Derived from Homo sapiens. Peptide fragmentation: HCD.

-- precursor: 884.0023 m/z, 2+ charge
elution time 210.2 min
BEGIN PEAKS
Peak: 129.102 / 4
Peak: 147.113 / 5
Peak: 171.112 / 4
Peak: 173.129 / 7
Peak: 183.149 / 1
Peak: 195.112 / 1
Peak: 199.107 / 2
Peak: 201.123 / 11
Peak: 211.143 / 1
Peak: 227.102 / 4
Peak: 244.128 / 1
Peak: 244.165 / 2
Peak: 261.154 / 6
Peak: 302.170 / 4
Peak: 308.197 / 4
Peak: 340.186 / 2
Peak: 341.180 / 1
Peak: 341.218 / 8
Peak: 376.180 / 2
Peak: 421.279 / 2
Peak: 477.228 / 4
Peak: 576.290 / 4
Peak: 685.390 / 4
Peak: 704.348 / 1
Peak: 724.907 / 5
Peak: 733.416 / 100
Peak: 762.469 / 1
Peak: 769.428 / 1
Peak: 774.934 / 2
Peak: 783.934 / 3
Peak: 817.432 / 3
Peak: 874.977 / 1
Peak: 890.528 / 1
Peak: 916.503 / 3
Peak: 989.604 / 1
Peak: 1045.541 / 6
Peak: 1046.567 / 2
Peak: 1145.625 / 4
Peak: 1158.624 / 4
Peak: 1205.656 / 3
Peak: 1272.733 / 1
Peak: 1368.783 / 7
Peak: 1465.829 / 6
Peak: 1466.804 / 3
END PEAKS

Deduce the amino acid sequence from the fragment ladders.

Given a precursor m/z of 884.0023 and a charge of 2+, the neutral mass equals 1765.990 Da.

y ions read from the C-terminal end; the starting point is water plus a proton (19.018):
y1 147.113: +128.095 = K
y2 261.154: +114.041 = N
y3 376.180: +115.026 = D
y4 477.228: +101.048 = T
y5 576.290: +99.062 = V
y6 704.348: +128.058 = Q
y7 817.432: +113.084 = L/I
y8 916.503: +99.071 = V
y9 1045.541: +129.038 = E
y10 1158.624: +113.083 = L/I
y? 1465.829: +307.205 = an unassigned stretch
Remaining mass between the last y ion and MH+: 301.17 = an unassigned stretch

The b-ion series, read from the N-terminus, with a start of 1.007 (one proton):
b2 201.123: +200.116 = a gap consistent with L/I + S, or T + V
b3 302.170: +101.047 = T

Partial sequence: <gap 200.116>T<gap 307.205>LEVLQVTDNK. Any L could be I.

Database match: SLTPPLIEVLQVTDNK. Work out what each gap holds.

SL weighs 200.116, for the gap of 200.116.
PPL weighs 307.190, for the gap of 307.205.
Peptide mass: 1765.983 Da (calculated).

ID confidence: 0.99
Assigned peaks: y1-H2O (129.102), y1 (147.113), int TP-CO (171.112), a2 (173.129), int PL-CO (183.149), int PP (195.112), int TP (199.107), b2 (201.123), int PL (211.143), y2-NH3 (244.128), y2 (261.154), b3 (302.170), int PPL (308.197), int VLQ (341.218), y3 (376.180), int PPLI (421.279), y4 (477.228), y5 (576.290), y6 (704.348), y13-NH3 2+ (724.907), y13 2+ (733.416), y14-H2O 2+ (774.934), y14 2+ (783.934), y7 (817.432), p-H2O 2+ (874.977), y8 (916.503), y9 (1045.541), y10 (1158.624), b12-H2O (1272.733), y12 (1368.783), y13 (1465.829)